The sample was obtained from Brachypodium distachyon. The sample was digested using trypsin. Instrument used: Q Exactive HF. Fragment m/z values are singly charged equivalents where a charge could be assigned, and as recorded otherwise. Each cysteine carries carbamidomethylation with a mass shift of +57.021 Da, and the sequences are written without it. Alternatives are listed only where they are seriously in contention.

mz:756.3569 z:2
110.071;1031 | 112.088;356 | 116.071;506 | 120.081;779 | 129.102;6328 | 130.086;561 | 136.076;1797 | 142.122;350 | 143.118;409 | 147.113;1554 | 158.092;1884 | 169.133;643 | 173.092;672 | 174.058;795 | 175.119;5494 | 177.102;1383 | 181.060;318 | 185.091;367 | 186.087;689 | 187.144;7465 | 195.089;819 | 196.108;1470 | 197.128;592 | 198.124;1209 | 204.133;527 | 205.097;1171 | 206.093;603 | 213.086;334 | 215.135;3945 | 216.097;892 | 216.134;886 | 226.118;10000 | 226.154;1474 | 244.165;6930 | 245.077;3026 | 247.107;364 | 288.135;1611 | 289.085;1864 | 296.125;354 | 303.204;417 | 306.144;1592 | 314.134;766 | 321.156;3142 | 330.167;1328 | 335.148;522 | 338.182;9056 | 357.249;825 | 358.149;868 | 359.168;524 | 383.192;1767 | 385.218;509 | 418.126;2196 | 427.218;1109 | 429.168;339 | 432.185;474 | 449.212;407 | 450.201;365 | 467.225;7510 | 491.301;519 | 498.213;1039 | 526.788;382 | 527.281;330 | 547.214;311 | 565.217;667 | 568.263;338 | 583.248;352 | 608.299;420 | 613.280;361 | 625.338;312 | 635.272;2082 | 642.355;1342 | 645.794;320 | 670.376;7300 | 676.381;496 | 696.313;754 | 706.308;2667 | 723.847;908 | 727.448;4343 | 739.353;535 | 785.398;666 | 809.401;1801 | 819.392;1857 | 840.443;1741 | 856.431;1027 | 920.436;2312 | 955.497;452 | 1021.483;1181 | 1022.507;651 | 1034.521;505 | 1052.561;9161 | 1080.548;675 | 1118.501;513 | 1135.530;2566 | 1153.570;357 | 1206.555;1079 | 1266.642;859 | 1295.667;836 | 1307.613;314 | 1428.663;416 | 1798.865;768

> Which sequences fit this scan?
1) GFTANTTLAHYCR (99%)

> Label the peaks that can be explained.
175.119 (y1), 335.148 (y2), 498.213 (y3), 635.272 (y4), 706.308 (y5), 819.392 (y6), 920.436 (y7), 1021.483 (y8), 1135.530 (y9), 568.263 (y9^2+), 1206.555 (y10), 1307.613 (y11), 205.097 (b2), 306.144 (b3), 158.092 (y1-17), 1118.501 (y9-17), 645.794 (y11-17^2+), 288.135 (b3-18), 359.168 (b4-18), 177.102 (a2), 110.071 (immonium H), 112.088 (immonium R-17), 120.081 (immonium F), 136.076 (immonium Y)

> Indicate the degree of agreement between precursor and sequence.
Expected m/z 756.3566; deviation +0.4 ppm.